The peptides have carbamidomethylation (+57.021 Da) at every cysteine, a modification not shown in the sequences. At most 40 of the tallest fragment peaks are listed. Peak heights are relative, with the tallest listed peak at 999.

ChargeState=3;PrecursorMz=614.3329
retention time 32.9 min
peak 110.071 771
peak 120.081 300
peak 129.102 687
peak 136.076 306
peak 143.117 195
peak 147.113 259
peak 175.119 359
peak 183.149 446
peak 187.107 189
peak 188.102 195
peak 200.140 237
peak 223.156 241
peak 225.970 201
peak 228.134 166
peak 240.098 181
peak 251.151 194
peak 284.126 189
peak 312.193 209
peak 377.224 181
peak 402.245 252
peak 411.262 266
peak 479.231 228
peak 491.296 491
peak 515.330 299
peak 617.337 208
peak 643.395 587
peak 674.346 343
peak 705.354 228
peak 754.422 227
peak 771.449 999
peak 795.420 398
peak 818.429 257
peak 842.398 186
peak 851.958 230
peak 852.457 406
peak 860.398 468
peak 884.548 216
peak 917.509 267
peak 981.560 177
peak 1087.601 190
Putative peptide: SKEESIGEPIQQINLR
Match confidence: very high
Modifications: none
Formula: C78H133N23O28
Precursor error: +4.2 ppm
Residues whose order the peaks leave open: S1-I6, G7-E8, N14-L15
Fragment matches:
771.45,y6
643.40,y5
491.30,y8^2
860.40,b8
175.12,y1
674.35,b6
515.33,y4
402.25,y3
479.23,b9^2
754.42,y6-NH3
884.55,y7
284.13,int. GEP
842.40,b8-H2O

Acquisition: The material is from Scophthalmus maximus. Experimental condition: material: liver lipid droplets; time: 48 hours post-injection; treatment: PBS injection (control). Proteolysis was carried out with trypsin. Mass spectrometer Q Exactive HF, fragmentation HCD.